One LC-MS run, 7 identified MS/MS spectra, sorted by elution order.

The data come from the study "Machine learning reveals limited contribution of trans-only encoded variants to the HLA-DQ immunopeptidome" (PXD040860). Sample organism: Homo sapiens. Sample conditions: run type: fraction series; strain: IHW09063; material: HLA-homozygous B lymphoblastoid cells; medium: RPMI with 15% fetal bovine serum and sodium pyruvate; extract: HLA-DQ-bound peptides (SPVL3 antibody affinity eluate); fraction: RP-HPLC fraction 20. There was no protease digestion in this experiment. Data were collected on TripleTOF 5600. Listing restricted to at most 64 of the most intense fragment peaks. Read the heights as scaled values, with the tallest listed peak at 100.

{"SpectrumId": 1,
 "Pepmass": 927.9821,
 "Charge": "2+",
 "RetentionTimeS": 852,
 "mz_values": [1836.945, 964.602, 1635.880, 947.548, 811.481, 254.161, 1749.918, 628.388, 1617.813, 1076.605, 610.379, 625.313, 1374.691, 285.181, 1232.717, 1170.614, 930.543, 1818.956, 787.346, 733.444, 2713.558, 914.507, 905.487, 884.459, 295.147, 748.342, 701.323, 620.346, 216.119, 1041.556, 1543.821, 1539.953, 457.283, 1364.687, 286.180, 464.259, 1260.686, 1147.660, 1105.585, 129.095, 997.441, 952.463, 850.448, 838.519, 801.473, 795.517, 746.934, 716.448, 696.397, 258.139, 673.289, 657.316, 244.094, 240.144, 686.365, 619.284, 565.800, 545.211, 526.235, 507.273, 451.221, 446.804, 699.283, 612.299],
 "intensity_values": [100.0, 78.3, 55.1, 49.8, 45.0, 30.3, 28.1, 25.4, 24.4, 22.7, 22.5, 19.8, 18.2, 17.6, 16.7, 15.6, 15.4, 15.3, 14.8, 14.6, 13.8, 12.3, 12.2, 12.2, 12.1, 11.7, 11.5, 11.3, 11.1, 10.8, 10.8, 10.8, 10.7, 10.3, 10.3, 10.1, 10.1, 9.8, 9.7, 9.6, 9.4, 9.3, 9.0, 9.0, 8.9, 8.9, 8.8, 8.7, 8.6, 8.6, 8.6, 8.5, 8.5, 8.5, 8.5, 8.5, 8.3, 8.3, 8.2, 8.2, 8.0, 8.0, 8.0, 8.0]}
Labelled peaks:
b2: 254.161
b8: 964.602
b12(2+): 696.397
b14: 1635.880
b15: 1749.918
y6-18: 673.289
b4-17: 507.273
b5-17: 620.346
b6-17: 733.444
b8-17: 947.548
b9-17: 1076.605
b10-17: 1147.660
b11-17: 1260.686
b14-18: 1617.813
Leading candidate: RPNRLIVDEAINEDNS, 0.90
Molecular formula: C76H127N25O29 | Theoretical neutral mass: 1853.9232 Da | Error: +14.3 ppm | Explained intensity: 34% | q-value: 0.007 | Residues the ladder does not order: R1-P2, N3-D8, E9-N12, E13-D14

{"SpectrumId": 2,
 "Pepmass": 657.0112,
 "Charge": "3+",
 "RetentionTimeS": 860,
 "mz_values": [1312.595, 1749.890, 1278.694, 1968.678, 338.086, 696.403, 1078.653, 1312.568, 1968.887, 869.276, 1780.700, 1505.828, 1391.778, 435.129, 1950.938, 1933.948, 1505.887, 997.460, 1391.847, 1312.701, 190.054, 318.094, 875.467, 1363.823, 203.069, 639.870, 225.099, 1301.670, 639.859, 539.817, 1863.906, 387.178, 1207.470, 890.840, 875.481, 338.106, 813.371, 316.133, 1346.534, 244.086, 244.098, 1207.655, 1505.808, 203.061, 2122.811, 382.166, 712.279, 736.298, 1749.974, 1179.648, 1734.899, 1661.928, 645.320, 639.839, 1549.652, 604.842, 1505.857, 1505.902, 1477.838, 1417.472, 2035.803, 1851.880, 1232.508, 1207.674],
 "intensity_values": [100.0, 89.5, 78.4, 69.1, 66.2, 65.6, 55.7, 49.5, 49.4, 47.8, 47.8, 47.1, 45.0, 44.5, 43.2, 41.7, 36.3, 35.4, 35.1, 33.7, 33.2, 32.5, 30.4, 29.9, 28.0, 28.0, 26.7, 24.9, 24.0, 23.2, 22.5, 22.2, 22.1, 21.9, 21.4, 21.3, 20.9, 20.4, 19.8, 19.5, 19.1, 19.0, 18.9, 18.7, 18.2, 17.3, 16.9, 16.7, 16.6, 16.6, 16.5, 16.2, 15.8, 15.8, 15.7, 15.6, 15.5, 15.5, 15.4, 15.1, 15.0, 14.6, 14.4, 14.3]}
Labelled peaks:
b9: 1078.653
b9(2+): 539.817
b10: 1207.655
b11: 1278.694
b11(2+): 639.859
b12: 1391.778
b12(2+): 696.403
b13: 1505.828
b15: 1749.890
b15(2+): 875.467
b16: 1863.906
y2-17: 203.069
y3-17: 318.094
a13: 1477.838
Leading candidate: NRPNRLIVDEAINEDNS, 0.90
Molecular formula: C80H133N27O31 | Theoretical neutral mass: 1967.9661 Da | Error: +23.2 ppm | Explained intensity: 29% | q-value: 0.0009 | Residues the ladder does not order: N1-D9, E14-D15

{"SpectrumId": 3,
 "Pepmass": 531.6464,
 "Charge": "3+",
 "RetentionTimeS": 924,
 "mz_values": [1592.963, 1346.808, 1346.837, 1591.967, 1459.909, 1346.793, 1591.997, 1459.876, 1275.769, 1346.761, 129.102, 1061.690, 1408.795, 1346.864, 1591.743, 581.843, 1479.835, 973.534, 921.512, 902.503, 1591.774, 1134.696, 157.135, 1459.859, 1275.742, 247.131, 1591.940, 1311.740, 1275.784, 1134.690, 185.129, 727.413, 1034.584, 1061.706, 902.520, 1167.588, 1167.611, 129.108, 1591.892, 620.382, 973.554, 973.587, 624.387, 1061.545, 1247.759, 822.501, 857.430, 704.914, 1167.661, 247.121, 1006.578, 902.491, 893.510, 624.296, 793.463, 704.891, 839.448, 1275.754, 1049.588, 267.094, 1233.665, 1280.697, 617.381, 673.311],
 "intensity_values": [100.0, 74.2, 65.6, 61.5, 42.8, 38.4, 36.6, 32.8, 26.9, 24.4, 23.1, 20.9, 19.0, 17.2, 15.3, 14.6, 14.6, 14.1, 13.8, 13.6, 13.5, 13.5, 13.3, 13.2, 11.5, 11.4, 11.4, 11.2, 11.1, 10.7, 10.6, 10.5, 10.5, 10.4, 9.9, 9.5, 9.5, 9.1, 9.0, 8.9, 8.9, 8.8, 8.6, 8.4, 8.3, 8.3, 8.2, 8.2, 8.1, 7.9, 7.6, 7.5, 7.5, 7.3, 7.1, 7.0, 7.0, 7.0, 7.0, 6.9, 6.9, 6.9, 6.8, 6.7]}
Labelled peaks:
y2: 247.131
y8: 902.491
y9: 973.534
y11: 1167.611
y12: 1280.697
y13: 1408.795
y13(2+): 704.891
y14: 1479.835
b2: 185.129
b6: 620.382
b10: 1049.588
b11(2+): 581.843
b12: 1275.754
b13: 1346.793
b14: 1459.876
a2: 157.135
a12: 1247.759
Leading candidate: LAKLGHASDRIIALD, 0.99
Molecular formula: C70H121N21O21 | Theoretical neutral mass: 1591.9046 Da | Error: +8.0 ppm | Explained intensity: 22% | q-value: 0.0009 | Residues the ladder does not order: G5-H6, S8-R10

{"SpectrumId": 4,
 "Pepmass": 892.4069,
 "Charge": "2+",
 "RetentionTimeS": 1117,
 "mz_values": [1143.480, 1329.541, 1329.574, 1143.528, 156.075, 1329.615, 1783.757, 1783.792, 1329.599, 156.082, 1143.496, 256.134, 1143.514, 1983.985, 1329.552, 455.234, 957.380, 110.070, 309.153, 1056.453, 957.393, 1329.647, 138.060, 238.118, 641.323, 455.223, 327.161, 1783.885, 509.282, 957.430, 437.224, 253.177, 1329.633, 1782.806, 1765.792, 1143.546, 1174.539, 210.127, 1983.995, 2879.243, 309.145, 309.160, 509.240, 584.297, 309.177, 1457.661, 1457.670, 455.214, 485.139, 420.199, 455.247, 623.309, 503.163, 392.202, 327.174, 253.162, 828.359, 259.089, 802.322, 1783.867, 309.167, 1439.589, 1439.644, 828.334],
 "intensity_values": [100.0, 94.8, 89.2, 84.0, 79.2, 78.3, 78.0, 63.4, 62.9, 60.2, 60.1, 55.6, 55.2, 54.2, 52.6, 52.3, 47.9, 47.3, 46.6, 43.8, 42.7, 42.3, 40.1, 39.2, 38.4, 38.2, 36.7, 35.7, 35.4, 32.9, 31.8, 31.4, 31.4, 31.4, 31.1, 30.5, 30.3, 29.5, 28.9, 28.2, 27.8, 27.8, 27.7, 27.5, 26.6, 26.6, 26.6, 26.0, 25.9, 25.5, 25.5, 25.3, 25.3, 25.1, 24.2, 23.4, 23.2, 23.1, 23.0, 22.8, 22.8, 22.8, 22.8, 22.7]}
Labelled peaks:
y1: 156.075
y7: 828.334
y8: 957.380
y9: 1056.453
y10: 1143.480
y12: 1457.661
b3: 256.134
b4: 327.161
b5: 455.223
b6: 641.323
b12: 1329.552
y12-18: 1439.589
b3-18: 238.118
b4-18: 309.153
b5-18: 437.224
b6-18: 623.309
prec: 1783.792
internal-EDEE: 503.163
imm. H: 110.070
Leading candidate: GPTAQWSVEDEEEAVH, 0.99
Molecular formula: C76H110N20O30 | Theoretical neutral mass: 1782.7697 Da | Error: +16.6 ppm | Explained intensity: 33% | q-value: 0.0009 | Residues the ladder does not order: G1-T3, D10-E12, E13-V15

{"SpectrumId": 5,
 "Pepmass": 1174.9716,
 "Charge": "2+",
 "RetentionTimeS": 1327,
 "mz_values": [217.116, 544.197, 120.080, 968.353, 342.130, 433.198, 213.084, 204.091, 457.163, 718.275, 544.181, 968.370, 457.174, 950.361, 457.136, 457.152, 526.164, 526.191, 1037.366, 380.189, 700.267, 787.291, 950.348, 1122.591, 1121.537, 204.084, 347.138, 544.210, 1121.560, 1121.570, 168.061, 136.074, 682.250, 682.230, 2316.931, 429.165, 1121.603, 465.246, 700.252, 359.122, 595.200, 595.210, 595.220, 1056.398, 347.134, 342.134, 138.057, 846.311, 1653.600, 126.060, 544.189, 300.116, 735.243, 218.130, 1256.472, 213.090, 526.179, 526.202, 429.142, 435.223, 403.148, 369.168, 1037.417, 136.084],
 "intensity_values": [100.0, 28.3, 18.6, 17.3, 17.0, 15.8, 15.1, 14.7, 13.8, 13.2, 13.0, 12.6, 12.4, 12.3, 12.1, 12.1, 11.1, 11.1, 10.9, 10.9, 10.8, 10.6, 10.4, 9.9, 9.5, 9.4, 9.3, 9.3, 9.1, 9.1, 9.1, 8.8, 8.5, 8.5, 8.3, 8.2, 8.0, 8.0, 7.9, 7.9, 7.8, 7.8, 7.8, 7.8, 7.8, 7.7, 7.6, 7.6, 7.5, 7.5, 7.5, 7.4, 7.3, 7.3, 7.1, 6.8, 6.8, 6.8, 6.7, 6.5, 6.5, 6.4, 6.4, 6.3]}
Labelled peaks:
y2: 217.116
y3: 380.189
b3: 300.116
b4: 429.165
b5: 544.189
b7: 718.275
b9: 968.353
b12: 1256.472
b5-18: 526.179
b7-18: 700.252
b8-18: 787.291
b9-18: 950.348
b10-18: 1037.366
internal-PDE: 342.130
internal-PDED: 457.163
imm. F: 120.080
imm. Y: 136.074
Leading candidate: SPDEDSSSYSSNSDFNYSYPT, 0.90
Molecular formula: C99H133N23O44 | Theoretical neutral mass: 2347.8877 Da | Error: +17.4 ppm | Explained intensity: 38% | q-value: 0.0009 | Residues the ladder does not order: S1-D3, S8-Y9, S10-N12, S13-S18, P20-T21

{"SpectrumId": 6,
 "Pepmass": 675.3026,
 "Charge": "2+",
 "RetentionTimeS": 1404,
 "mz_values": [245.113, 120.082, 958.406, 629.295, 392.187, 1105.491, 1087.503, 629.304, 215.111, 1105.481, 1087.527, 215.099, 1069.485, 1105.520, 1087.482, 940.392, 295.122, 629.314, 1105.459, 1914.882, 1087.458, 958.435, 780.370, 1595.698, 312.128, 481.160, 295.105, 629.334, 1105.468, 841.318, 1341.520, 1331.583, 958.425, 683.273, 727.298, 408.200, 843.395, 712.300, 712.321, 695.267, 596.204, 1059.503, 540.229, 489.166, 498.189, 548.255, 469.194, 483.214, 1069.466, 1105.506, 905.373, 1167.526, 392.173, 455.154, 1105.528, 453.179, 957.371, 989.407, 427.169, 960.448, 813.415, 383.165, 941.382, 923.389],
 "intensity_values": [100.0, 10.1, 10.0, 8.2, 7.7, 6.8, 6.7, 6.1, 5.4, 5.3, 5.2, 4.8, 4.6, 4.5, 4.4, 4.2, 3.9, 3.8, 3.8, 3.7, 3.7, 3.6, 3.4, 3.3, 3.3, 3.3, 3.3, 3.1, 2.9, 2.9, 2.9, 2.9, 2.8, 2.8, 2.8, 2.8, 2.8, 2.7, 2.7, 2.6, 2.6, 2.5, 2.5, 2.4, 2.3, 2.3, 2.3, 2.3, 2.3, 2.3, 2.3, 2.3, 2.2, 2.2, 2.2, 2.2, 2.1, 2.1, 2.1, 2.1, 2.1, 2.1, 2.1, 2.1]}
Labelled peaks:
y2: 245.113
y3: 392.187
b2: 215.099
b9: 843.395
b10: 958.406
b11: 1105.481
b4-18: 383.165
b8-18: 712.300
b10-18: 940.392
b10-17: 941.382
b11-18: 1087.458
imm. F: 120.082
Leading candidate: VDADGNGTIDFPE, 0.90
Molecular formula: C57H84N14O24 | Theoretical neutral mass: 1348.5783 Da | Error: +9.1 ppm | Explained intensity: 48% | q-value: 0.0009 | Residues the ladder does not order: V1-D2, A3-I9, P12-E13

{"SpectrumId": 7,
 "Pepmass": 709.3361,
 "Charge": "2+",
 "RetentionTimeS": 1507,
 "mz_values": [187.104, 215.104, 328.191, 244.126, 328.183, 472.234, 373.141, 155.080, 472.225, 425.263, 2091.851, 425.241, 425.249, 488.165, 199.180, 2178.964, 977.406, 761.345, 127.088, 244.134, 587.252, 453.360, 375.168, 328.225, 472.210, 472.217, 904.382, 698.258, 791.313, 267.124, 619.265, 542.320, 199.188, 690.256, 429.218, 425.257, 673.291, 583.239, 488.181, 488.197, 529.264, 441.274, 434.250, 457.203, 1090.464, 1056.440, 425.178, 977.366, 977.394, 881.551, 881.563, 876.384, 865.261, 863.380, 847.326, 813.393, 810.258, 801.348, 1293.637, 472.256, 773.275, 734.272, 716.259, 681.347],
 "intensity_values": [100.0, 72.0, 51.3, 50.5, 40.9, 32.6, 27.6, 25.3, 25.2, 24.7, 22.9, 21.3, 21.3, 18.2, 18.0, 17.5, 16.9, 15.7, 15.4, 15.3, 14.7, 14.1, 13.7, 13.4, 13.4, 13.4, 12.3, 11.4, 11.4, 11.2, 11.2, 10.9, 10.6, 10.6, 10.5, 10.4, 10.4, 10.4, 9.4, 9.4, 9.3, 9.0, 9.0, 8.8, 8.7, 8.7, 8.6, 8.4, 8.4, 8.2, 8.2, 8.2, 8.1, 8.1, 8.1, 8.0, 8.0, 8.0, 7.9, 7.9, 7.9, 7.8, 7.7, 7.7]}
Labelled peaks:
y2: 187.104
y3: 244.126
y4: 375.168
y5: 472.225
y6: 587.252
y10: 977.394
y11: 1090.464
b2: 215.104
b3: 328.183
b4: 441.274
b5: 542.320
b8-18: 813.393
internal-IIT: 328.225
Leading candidate: DVIITDSSDPMGPA, 0.99
Molecular formula: C59H96N14O24S | Theoretical neutral mass: 1416.6443 Da | Error: +9.4 ppm | Explained intensity: 35% | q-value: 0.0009 | Residues the ladder does not order: D1-V2, D6-S8, P13-A14